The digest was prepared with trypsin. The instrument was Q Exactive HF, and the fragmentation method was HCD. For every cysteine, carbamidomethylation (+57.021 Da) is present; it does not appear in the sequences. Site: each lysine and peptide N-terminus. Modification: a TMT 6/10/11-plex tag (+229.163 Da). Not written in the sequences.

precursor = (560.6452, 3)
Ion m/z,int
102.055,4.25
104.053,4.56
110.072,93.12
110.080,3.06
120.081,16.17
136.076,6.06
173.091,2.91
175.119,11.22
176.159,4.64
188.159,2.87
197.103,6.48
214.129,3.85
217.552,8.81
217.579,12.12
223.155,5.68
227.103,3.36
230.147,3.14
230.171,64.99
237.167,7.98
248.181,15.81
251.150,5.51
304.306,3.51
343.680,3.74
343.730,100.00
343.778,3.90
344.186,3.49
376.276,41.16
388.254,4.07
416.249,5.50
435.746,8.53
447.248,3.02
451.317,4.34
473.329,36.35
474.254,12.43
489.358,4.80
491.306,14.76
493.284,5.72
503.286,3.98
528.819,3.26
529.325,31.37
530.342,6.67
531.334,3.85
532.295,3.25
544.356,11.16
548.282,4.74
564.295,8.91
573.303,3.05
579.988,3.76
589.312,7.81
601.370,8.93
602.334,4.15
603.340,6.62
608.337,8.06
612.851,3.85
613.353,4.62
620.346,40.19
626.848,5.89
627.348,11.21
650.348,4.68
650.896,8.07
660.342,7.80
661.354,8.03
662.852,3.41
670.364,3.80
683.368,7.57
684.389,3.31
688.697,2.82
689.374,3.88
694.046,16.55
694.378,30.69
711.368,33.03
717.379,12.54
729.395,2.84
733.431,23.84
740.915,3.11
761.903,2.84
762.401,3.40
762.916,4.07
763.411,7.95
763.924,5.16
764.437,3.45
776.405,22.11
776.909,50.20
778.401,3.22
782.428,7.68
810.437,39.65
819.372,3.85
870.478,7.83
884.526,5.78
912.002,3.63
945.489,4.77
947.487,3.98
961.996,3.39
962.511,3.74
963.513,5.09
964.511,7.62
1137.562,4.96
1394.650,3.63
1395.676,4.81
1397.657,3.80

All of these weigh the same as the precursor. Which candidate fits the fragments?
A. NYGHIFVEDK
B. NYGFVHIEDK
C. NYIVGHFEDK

Answer: B

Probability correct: 99%
Interpreted peaks:
102.055	imm(E)
110.072	imm(H)
120.081	imm(F)
136.076	imm(Y)
230.171	cleaved tag
376.276	y1
435.746	y5^2+
474.254	b6^2+
491.306	y2
564.295	b3
602.334	y3-H2O
620.346	y3
660.342	y9-NH3^2+
683.368	a4
711.368	b4
733.431	y4
810.437	b5
870.478	y5
947.487	b6